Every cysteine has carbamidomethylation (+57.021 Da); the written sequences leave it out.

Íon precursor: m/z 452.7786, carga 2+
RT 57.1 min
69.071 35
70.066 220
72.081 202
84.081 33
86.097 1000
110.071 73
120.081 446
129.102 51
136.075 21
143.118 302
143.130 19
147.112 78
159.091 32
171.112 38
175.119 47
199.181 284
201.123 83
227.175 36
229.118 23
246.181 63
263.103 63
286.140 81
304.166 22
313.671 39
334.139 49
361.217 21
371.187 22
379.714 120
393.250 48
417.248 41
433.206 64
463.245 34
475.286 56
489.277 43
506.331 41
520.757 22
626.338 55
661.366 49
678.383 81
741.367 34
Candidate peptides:
1. IIGDIFVK (prob. 99%)
Mods: none
Elemental formula: C44H73N9O11
Theoretical neutral mass: 903.5430 Da
Intensity explained: 63%
Cleavages seen: 5 of 7
Organism: Drosophila melanogaster
Observed mass: 903.543 Da
Stretches of unproven order: G3-D4
Labelled peaks:
69.071 35 "unassigned"
70.066 220 "unassigned"
72.081 202 "V immonium"
84.081 33 "K-NH3 immonium"
86.097 1000 "L/I immonium"
110.071 73 "unassigned"
120.081 446 "F immonium"
129.102 51 "y1-H2O"
136.075 21 "unassigned"
143.118 302 "unassigned"
143.130 19 "unassigned"
147.112 78 "y1"
159.091 32 "unassigned"
171.112 38 "unassigned"
175.119 47 "unassigned"
199.181 284 "a2"
201.123 83 "int DI-CO"
227.175 36 "b2"
229.118 23 "int DI"
246.181 63 "y2"
263.103 63 "unassigned"
286.140 81 "int IGD"
304.166 22 "unassigned"
313.671 39 "unassigned"
334.139 49 "unassigned"
361.217 21 "unassigned"
371.187 22 "unassigned"
379.714 120 "unassigned"
393.250 48 "y3"
417.248 41 "unassigned"
433.206 64 "unassigned"
463.245 34 "unassigned"
475.286 56 "unassigned"
489.277 43 "unassigned"
506.331 41 "y4"
520.757 22 "unassigned"
626.338 55 "unassigned"
661.366 49 "unassigned"
678.383 81 "y6"
741.367 34 "unassigned"
Probably co-isolated: GLFDALDHQSVR, 3+, precursor 453.23. Ions: b2 171.112, y1 175.119, y3 361.217, b4 433.206, y4 489.277, y5 626.338, y6 741.367

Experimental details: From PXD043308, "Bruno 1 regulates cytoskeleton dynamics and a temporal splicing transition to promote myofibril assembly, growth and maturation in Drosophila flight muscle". The sample under study is from Drosophila melanogaster. Conditions of this sample: material: flight muscle. The enzyme used for digestion was trypsin. Which instrument and fragmentation? Q Exactive HF and HCD.